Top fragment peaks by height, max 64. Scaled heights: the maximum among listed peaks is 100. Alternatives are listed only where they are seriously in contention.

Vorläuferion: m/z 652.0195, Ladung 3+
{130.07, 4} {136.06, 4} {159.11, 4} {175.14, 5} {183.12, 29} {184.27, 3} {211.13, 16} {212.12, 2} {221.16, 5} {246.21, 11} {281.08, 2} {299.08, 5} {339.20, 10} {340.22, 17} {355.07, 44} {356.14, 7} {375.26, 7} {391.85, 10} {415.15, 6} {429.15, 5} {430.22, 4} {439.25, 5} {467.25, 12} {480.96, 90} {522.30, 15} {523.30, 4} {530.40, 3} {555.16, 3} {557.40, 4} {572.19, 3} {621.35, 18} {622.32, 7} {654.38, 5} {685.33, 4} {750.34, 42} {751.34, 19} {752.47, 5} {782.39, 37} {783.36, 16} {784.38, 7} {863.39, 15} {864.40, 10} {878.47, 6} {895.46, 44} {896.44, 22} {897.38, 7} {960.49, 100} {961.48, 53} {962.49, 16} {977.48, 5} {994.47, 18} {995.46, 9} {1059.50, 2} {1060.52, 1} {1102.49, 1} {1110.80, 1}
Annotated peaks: y1 +R at 175.14 | y2 +A at 246.21 | y3 +E at 375.26 | y4 +F at 522.30 | y5 +V at 621.35 | y6 +E at 750.34 | y7 +I at 863.39 | y8 +P at 960.49 | y8 2+ at 480.96 | y9 +V at 1059.50 | y9 2+ at 530.40 | b2 +PL at 211.13 | b3 +Q at 339.20 | b4 +Q at 467.25 | b6 +WE at 782.39 | b6 2+ at 391.85 | b7 +L at 895.46 | b8 +V at 994.47 | b7-NH3 at 878.47 | b8-NH3 at 977.48 | a2 at 183.12 | a4 at 439.25 | imm W at 159.11 | y4 13C at 523.30 | y5 13C at 622.32 | y6 13C at 751.34 | b6 13C at 783.36 | y7 13C at 864.40 | b7 13C at 896.44 | y8 13C at 961.48 | b8 13C at 995.46 | y9 13C at 1060.52
ID: PLQQWELVPIEVFEAR
Certainty: 99%
Modified residues: none; Elemental formula: C92H140N22O25; Theoretical neutral mass: 1953.0360 Da; Precursor error: +0.3 ppm; Explained intensity: 80%; Bonds covered: 13 of 15; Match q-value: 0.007; Source protein: Myotubularin-related protein 5 (Sbf1, Q6ZPE2); Location: 1342-1357; Neutral mass: 1953.037 Da; Cleavage: one end was not made by the enzyme; Order not fixed by the main ion series: P1-L2, W5-E6

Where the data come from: The sample was prepared from Mus musculus. Experimental condition: strain: Swiss; material: brain synaptic membrane fraction; time: postnatal day 15. Proteins were cut into peptides with trypsin. Acquired on Orbitrap Fusion with HCD. Fragment masses are of low resolution, good to about 0.5 m/z.